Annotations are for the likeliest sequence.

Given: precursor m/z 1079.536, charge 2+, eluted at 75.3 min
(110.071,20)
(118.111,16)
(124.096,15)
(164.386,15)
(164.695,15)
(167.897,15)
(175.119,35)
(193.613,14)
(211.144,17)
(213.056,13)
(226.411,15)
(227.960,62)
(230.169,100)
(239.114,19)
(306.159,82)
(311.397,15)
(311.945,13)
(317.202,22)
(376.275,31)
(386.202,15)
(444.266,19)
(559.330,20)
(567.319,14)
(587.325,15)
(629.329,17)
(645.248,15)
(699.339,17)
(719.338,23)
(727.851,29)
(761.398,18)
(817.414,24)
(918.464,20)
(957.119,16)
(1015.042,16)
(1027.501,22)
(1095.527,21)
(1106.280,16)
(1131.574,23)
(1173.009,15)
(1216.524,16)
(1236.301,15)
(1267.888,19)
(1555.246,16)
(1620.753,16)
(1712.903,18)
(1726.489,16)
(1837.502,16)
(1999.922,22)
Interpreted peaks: intact tag at 230.169, y2 at 306.159, y1 at 175.119, b11(2+) at 727.851, b5 at 817.414, b8 at 1131.574, b11-NH3(2+) at 719.338, b1 at 317.202, y9 at 1027.501, imm H at 110.071, b3 at 559.330, b6 at 918.464, y7 at 761.398, b10(2+) at 699.339
Potential peptides: {"[+229.1629]-SLEEETVNHEGVLADMR": 0.99}
Molecular formula: C87[13C]4H149N24[15N]O33S
Calculated monoisotopic mass: 2157.0575 Da
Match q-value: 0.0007
Measured neutral mass: 2157.057 Da
Order not shown by the fragments: L2-E3, V7-N8, H9-E10, V12-D15

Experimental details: Sample source (organism): Drosophila melanogaster. Sample conditions: material: embryos; time: 18-24 h after egg laying; extract: anti-HA immunoprecipitation; mixed conditions: BRWD3-HA IP and Oregon-R control IP, 3 replicates each. The digestion used trypsin. Note that the data were acquired on Orbitrap Fusion with HCD fragmentation.